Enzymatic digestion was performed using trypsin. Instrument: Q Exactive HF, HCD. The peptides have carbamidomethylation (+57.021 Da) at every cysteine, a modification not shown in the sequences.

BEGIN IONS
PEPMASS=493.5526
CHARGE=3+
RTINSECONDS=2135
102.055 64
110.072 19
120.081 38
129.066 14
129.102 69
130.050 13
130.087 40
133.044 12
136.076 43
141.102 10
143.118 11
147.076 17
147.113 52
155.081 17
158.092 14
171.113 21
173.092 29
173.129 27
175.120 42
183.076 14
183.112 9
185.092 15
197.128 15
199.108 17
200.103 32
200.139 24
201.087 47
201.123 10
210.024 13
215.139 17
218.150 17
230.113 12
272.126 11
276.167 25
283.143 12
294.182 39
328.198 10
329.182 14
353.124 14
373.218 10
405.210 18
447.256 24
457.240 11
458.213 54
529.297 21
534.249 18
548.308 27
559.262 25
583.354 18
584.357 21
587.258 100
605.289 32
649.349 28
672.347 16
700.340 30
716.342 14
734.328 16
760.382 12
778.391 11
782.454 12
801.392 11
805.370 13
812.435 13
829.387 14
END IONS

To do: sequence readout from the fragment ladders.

The precursor ion (m/z 493.5526, charge 3+) has a neutral mass of 1477.636 Da.

y series, read from the C-terminus, starting from water plus a proton (19.018):
y1 175.120: +156.102 = R
y2 276.167: +101.047 = T
y3 405.210: +129.043 = E
y4 534.249: +129.039 = E
y5 605.289: +71.040 = A
y6 734.328: +129.039 = E
y7 805.370: +71.042 = A
Last y -> MH+ (whole peptide): 673.27 = a gap, not read here

We read the b series from the N-terminus, starting from a proton (1.007):
b2 201.087: +200.080 = perhaps A + E (order unknown)
b3 272.126: +71.039 = A

The complement of y 805.370 lies 402.15 from b 272.126: a gap, not read here

That gives {200.080}A{402.15}AEAEETR; these steps do not settle the rest.

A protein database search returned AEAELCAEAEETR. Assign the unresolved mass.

The gap of 200.080 is AE, calculated 200.080.
The gap of 402.15 is ELC(cam), calculated 402.157.
Peptide mass: 1477.635 Da (calculated).

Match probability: 0.99
Ions assigned: imm E (102.055); b2 (201.087); y1 (175.120); y5 (605.289); a2 (173.092); y2 (276.167); y3 (405.210); y4 (534.249); y6 (734.328); b2-H2O (183.076); y1-NH3 (158.092); y7 (805.370); imm C(cam) (133.044); b3 (272.126)
Probably co-isolated: RWDELETTTQAK, charge 3, m/z 493.25; its peaks: y1 (147.113); y2 (218.150); y4 (447.256); b3 (458.213); y5 (548.308); b4 (587.258); y6 (649.349); b5 (700.340); y7 (778.391); b6 (829.387)